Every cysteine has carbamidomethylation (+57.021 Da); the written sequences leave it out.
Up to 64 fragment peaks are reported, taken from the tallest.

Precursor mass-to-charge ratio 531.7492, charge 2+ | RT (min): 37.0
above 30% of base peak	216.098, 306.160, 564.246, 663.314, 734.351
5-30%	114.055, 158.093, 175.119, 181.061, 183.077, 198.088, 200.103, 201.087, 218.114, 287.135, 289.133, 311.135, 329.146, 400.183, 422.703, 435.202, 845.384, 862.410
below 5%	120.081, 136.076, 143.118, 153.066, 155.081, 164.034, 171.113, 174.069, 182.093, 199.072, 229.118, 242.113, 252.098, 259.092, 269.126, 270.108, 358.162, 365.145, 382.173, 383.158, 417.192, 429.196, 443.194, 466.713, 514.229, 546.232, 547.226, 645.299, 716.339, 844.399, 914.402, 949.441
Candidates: {"[Acetyl]-ASQAVEEMR": "secure"}
Modified residues: acetylation on the N-terminus
Elemental formula: C42H71N13O17S
Theoretical neutral mass: 1061.4812 Da
Bond coverage: 8 of 8
From protein: DNA-directed RNA polymerases I and III subunit RPAC1 (POLR1C, O15160)
Species: Homo sapiens
Fragment annotation: 734.351 y6 | 663.314 y5 | 564.246 y4 | 216.098 internal SQ | 306.160 y2 | 311.135 b3-H2O | 400.183 b4 | 329.146 b3 | 435.202 y3 | 200.103 internal QA | 845.384 y7-NH3 | 114.055 b1 | 175.119 y1 | 198.088 internal SQ-H2O | 183.077 b2-H2O | 287.135 internal SQA | 862.410 y7 | 422.703 y7-H2O++ | 289.133 y2-NH3 | 201.087 b2 | 158.093 y1-NH3 | 546.232 y4-H2O | 382.173 b4-H2O | 949.441 y8 | 229.118 internal VE | 259.092 internal EE | 269.126 internal SQA-H2O | 466.713 y8-NH3++ | 645.299 y5-H2O | 417.192 y3-H2O | 716.339 y6-H2O | 429.196 internal AVEE | 358.162 internal VEE | 844.399 y7-H2O | 143.118 internal AV-CO | 171.113 internal AV | 383.158 b4-NH3

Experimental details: Derived from Homo sapiens. The method of fragmentation was HCD.